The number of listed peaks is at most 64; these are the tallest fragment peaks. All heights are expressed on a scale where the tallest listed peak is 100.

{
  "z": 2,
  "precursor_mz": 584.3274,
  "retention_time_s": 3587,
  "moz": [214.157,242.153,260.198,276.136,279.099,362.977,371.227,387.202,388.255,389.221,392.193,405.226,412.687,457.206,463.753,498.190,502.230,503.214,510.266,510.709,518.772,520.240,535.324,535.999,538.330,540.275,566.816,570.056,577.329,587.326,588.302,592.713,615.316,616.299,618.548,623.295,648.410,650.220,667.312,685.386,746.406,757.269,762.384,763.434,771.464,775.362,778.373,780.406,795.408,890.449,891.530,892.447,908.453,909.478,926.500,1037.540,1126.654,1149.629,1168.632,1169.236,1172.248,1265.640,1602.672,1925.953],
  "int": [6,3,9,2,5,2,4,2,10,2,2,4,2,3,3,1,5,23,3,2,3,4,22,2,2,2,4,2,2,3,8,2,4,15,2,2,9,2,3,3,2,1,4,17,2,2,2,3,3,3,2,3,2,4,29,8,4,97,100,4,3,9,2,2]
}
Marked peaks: 214.157 is a2, 242.153 is b2, 260.198 is y2, 371.227 is y3-NH3, 387.202 is b3-H2O, 388.255 is y3, 389.221 is internal IFQ, 463.753 is y7++, 502.230 is b4-H2O, 503.214 is b4-NH3, 510.266 is b8-NH3++, 518.772 is b8++, 520.240 is b4, 535.324 is y4, 615.316 is b5-H2O, 616.299 is b5-NH3, 648.410 is y5, 746.406 is y6-NH3, 762.384 is b6-H2O, 763.434 is y6, 780.406 is b6, 890.449 is b7-H2O, 908.453 is b7, 909.478 is y7-NH3, 926.500 is y7
Candidate sequences:
1. QIYDIFQKL (prob. 99%)
Modifications: none
Theoretical neutral mass: 1166.6336 Da
Precursor error: +5.7 ppm
Bond coverage: 7 of 8
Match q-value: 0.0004
Protein's organism: Homo sapiens
Measured neutral mass: 1166.640 Da
Order taken from the database: Q1-I2

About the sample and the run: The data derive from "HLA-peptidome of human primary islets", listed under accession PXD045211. This one is from Homo sapiens. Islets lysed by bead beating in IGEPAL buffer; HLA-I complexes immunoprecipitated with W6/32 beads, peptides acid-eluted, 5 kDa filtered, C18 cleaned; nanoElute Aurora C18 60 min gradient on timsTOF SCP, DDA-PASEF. Conditions of this sample: material: pancreatic islets; clinical group: non-diabetic donor; treatment: none (untreated); extract: HLA class I-bound peptides (W6/32 immunoprecipitation). Protease: none. Tandem mass spectra were obtained on timsTOF SCP.